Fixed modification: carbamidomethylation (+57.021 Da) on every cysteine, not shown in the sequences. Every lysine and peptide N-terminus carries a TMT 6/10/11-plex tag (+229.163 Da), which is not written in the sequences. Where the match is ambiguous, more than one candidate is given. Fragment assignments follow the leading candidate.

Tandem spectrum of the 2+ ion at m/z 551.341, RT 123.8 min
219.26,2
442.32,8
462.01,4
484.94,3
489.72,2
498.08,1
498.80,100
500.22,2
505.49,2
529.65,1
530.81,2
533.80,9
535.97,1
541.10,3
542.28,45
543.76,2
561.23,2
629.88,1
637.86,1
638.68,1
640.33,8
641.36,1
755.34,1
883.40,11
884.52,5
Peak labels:
462.01 y4
442.32 b2
541.10 b3
640.33 b4
883.40 b6
542.28 precursor-H2O(2+)
641.36 b4 M+1
884.52 b6 M+1
Peptide: VLVVDQLS
Confidence: high
PTMs: only the fixed ones
Chemical formula: C47[13C]4H89N10[15N]O15
Theoretical neutral mass: 1100.6644 Da
From protein: Syntaxin-binding protein 1 (STXBP1, P61764)
Organism: Homo sapiens

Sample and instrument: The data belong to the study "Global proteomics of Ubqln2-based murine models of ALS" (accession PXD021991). The study's record names Homo sapiens and Mus musculus. Sample details: material: hippocampus; tmt channels: Ubqln2 knockout and wild type littermates mixed; method: TMT10-plex SPS-MS3, Orbitrap Fusion; fraction: 8. The protease here was trypsin. The peptide ions were fragmented by CID. The fragment scans are low resolution (about ±0.5 m/z).